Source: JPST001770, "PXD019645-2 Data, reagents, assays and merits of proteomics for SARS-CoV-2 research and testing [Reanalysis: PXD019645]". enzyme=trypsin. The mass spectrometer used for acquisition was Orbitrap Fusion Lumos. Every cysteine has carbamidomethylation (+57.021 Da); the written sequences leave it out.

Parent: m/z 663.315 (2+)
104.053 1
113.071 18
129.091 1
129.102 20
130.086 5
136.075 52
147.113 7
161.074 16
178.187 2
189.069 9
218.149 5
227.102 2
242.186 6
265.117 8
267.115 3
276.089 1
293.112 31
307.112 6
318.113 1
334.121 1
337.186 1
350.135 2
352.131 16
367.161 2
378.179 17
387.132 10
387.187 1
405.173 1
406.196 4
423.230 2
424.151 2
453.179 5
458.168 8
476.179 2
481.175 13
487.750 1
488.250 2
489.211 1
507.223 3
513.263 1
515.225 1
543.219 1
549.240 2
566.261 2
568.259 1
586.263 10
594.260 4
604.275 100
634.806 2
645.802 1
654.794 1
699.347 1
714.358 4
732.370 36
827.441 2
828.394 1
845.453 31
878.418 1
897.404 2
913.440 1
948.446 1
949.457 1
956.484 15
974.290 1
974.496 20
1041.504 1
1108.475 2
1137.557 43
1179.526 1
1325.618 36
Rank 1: GMYELKPECAK
ID confidence: confident, 99%
Competing matches: none in contention
Monoisotopic mass: 1324.6155 Da; Intensity explained: 90%; Neutral mass: 1324.615 Da; Residues the ladder does not order: none
Matched peaks: 604.28 is y5, 136.08 is immonium Y, 1137.56 is y9, 732.37 is y6, 1325.62 is parent, 293.11 is int. YE, 845.45 is y7, 974.50 is y8, 129.10 is y1-H2O, 378.18 is y3, 161.07 is a2, 352.13 is b3, 956.48 is y8-H2O, 481.18 is b4, 387.13 is int. PEC, 586.26 is y5-H2O, 189.07 is b2, 458.17 is int. PECA, 265.12 is int. YE-CO, 147.11 is y1, 242.19 is int. LK, 218.15 is y2, 130.09 is y1-NH3, 453.18 is a4, 714.36 is y6-H2O, 406.20 is int. YEL, 594.26 is b5, 507.22 is y4, 566.26 is a5, 227.10 is int. PE, 423.23 is y7++, 424.15 is int. MYE, 634.81 is y10++, 1108.48 is b9, 827.44 is y7-H2O, 1179.53 is b10, 487.75 is y8++, 489.21 is y4-H2O, 949.46 is b8 isotope, 948.45 is b8, 334.12 is b3-H2O, 515.23 is int. KPEC, 104.05 is immonium M, 654.79 is parent-NH3++